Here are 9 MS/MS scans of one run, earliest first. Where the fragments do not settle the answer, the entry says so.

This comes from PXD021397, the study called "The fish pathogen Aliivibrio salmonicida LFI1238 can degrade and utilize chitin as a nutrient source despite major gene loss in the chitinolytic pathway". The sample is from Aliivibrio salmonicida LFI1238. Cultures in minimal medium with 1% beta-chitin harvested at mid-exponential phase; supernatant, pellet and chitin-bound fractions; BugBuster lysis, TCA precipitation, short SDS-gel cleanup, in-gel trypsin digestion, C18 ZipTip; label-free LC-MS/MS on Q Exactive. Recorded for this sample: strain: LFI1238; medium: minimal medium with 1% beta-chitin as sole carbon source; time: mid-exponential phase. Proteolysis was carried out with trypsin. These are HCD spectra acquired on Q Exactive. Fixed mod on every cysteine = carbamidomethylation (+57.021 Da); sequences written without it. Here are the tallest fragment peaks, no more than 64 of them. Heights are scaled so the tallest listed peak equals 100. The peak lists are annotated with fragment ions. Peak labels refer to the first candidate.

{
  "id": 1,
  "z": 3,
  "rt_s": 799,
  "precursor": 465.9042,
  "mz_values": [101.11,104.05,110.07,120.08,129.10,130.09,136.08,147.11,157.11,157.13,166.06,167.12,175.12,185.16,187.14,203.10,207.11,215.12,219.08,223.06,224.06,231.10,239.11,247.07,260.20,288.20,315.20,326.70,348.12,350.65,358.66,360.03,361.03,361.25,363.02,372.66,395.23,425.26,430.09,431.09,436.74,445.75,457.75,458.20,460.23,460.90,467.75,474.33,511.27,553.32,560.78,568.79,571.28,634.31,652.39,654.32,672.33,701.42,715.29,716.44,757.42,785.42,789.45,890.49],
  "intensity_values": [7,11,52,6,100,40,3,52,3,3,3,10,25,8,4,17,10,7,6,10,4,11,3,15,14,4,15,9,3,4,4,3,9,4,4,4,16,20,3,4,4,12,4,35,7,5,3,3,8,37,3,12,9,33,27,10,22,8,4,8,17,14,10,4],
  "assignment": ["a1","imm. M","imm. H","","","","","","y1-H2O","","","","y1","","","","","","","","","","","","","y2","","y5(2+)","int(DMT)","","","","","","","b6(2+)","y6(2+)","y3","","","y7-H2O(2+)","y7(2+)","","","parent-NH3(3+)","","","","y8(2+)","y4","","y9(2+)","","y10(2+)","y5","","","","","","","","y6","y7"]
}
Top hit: KMDMTHVQHLR
Estimated probability: 99%
Precursor error: -0.2 ppm
Share of listed intensity explained: 37%
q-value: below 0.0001
Taxon: Aliivibrio salmonicida
Measured neutral mass: 1394.691 Da

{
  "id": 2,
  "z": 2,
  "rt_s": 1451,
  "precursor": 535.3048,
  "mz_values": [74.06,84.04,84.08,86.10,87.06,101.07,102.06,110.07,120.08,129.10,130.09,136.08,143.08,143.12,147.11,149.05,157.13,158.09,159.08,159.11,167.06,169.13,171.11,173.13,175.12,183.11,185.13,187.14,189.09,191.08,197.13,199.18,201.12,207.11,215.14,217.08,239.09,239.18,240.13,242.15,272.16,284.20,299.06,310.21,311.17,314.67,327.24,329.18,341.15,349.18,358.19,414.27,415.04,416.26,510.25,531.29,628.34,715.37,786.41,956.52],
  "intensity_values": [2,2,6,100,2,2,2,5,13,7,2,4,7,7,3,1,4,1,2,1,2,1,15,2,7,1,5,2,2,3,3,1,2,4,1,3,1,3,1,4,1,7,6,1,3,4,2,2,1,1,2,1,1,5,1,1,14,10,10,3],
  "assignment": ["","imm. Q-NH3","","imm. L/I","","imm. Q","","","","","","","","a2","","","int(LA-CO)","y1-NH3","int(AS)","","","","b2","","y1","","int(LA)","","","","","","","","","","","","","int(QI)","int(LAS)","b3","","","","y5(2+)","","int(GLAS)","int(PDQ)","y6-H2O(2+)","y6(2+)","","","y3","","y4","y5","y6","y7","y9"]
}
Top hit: IGLASPDQIR
Estimated probability: 99%
Precursor error: +2.1 ppm
Share of listed intensity explained: 67%
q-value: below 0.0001
Taxon: Aliivibrio salmonicida
Measured neutral mass: 1068.595 Da

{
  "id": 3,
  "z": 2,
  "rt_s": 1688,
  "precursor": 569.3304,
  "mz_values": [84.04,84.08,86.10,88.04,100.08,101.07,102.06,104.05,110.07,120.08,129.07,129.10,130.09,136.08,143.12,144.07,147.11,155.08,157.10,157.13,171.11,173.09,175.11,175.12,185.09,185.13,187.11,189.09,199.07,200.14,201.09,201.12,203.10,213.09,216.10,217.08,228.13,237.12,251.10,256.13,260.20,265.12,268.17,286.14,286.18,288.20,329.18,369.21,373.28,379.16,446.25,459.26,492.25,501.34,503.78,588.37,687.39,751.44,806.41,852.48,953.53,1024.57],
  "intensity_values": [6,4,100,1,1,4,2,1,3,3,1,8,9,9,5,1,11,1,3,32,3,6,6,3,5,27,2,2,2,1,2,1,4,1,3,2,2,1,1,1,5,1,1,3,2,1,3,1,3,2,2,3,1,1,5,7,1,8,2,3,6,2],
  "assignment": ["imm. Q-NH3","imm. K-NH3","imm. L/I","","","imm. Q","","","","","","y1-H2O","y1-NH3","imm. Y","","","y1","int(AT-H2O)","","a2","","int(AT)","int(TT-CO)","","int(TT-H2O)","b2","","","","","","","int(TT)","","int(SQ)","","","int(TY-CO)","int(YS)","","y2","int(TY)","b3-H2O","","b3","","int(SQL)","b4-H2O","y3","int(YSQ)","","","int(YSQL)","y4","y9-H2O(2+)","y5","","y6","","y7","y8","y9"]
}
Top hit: IATTYSQLLK
Estimated probability: 99%
Precursor error: +1.9 ppm
Share of listed intensity explained: 84%
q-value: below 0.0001
Taxon: Aliivibrio salmonicida
Measured neutral mass: 1136.646 Da

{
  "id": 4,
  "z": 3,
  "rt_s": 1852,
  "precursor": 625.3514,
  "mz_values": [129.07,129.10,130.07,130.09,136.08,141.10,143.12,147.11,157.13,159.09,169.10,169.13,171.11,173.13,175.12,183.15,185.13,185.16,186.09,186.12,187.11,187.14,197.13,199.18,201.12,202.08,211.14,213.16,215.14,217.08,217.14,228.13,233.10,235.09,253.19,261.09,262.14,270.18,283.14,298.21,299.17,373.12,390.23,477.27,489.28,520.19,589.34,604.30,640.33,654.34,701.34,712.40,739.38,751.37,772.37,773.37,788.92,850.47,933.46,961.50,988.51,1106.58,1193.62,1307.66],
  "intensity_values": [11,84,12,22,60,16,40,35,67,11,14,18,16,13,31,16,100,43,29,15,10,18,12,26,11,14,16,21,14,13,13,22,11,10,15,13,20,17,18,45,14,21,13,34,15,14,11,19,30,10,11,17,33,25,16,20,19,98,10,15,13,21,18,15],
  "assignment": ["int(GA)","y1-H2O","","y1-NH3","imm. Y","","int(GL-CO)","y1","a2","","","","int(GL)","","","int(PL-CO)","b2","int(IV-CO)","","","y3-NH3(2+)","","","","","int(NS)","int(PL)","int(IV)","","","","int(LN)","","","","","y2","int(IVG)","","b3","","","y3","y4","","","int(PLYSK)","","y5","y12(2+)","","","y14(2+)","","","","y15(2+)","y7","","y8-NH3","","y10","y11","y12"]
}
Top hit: LAIVGLNSGAQPLYSKDK
Estimated probability: 99%
Precursor error: +0.8 ppm
Share of listed intensity explained: 65%
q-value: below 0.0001
Taxon: Aliivibrio salmonicida
Measured neutral mass: 1873.032 Da

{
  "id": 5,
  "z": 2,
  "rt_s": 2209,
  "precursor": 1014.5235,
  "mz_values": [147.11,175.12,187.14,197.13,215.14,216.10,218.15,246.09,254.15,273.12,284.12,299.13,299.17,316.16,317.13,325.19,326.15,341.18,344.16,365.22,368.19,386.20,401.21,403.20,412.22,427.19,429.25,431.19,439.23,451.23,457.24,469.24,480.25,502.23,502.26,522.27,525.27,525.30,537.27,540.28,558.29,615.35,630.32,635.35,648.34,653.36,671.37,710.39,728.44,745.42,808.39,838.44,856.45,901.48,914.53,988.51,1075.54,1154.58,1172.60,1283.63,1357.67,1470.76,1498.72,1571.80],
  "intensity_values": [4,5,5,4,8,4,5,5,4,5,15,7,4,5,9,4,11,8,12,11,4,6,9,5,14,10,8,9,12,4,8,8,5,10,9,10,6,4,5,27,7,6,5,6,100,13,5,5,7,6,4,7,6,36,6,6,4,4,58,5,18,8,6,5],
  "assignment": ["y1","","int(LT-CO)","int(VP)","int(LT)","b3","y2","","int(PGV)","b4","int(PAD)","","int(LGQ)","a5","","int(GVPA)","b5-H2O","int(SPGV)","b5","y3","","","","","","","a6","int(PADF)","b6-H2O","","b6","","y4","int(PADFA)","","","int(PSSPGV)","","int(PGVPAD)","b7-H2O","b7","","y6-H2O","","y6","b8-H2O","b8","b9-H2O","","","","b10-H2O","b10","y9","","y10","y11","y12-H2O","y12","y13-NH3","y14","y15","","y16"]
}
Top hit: AGSGALTLGQPSSPGVPADFAK
Estimated probability: 99%
Precursor error: +0.0 ppm
Share of listed intensity explained: 77%
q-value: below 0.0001
Taxon: Aliivibrio salmonicida
Measured neutral mass: 2027.032 Da

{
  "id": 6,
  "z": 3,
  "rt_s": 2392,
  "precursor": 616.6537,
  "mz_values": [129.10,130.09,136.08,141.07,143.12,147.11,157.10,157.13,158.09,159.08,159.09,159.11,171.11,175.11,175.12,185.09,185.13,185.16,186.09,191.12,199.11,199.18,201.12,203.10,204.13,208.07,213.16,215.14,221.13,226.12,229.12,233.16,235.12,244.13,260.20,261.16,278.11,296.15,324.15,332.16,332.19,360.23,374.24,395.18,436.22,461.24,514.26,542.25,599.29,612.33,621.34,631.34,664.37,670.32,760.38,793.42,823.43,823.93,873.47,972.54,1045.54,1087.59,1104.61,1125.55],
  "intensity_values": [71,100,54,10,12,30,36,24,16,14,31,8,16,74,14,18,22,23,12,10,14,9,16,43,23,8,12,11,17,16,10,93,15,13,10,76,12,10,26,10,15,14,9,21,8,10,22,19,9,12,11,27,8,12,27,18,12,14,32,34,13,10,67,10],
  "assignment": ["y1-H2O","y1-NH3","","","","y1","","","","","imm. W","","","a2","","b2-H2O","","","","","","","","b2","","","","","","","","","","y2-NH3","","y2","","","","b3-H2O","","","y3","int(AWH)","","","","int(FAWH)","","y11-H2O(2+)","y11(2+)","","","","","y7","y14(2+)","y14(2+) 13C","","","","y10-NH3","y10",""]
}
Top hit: TTFAWHPTISANFLNK
Estimated probability: 90%
Precursor error: +1.4 ppm
Share of listed intensity explained: 45%
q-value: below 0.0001
Taxon: Aliivibrio salmonicida
Measured neutral mass: 1846.939 Da

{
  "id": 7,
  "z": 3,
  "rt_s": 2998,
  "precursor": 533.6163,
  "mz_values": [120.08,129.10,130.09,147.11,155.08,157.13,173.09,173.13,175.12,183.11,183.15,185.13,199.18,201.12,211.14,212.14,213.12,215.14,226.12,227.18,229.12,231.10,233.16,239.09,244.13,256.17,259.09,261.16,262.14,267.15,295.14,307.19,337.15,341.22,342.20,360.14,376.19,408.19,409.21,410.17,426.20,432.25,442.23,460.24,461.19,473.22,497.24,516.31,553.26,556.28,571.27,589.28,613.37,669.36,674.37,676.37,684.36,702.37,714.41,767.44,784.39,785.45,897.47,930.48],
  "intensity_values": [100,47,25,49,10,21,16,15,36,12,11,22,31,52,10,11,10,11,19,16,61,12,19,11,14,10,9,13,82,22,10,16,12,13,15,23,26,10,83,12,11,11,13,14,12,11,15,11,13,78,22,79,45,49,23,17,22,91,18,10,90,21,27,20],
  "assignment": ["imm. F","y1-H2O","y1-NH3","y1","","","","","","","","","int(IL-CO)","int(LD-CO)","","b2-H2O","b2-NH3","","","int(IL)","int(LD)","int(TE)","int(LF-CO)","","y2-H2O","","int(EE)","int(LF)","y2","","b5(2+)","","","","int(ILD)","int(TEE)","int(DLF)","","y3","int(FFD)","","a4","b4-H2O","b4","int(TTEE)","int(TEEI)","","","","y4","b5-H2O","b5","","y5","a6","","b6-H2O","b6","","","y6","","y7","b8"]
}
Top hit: KTTEEILDLFFDK
Estimated probability: 99%
Precursor error: +2.0 ppm
Share of listed intensity explained: 74%
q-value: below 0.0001
Taxon: Aliivibrio salmonicida
Measured neutral mass: 1597.827 Da
Probably co-isolated: EAATAALAIATPLLDR, 3+, precursor 532.97. Ions: y1 = 175.12; y4 = 516.31; y5 = 613.37; y6 = 714.41; y7 = 785.45

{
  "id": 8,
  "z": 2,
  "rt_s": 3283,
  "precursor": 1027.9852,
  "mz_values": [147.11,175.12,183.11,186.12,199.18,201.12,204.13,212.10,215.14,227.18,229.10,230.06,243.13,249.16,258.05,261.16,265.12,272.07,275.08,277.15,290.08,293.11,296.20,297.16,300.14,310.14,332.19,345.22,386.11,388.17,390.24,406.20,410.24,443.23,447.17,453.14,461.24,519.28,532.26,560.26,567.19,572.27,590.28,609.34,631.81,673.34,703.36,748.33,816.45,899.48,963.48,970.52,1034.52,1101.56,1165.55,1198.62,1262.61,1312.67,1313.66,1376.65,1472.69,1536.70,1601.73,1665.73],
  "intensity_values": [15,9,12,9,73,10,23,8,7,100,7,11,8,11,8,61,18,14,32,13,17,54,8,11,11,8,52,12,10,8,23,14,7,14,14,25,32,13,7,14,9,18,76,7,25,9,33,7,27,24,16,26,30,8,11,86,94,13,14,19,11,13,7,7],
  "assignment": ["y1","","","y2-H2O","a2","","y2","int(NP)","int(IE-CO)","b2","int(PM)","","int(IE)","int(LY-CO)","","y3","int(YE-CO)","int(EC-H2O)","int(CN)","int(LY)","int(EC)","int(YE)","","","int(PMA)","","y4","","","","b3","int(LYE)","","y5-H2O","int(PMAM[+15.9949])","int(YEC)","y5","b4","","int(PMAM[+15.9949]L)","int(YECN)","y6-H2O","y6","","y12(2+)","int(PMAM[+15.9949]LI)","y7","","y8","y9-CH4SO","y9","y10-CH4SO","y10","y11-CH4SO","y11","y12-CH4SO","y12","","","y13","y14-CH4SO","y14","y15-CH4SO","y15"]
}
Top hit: LLYECNPMAM[+15.9949]LIEEAGGK
Estimated probability: 99%
Precursor error: +1.7 ppm
Share of listed intensity explained: 88%
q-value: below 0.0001
Taxon: Aliivibrio salmonicida
Measured neutral mass: 2053.956 Da

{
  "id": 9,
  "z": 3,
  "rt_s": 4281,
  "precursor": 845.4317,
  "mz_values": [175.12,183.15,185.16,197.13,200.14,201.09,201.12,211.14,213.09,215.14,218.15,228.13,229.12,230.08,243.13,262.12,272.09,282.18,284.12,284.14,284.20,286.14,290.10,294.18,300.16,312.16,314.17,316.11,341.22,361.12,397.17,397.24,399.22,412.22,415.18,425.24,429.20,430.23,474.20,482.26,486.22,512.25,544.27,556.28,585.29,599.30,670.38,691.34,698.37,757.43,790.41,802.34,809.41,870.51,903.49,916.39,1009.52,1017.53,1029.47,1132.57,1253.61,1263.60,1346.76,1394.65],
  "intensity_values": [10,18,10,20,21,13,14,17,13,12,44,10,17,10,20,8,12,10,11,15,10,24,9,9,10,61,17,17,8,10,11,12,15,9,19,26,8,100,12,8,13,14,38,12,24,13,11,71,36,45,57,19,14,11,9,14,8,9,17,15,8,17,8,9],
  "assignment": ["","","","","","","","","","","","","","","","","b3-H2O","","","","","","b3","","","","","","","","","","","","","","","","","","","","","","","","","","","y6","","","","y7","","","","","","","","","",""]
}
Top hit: SDSFPTSEFGAPLAGSLIPWIDVK
Estimated probability: 60%
Measured neutral mass: 2533.273 Da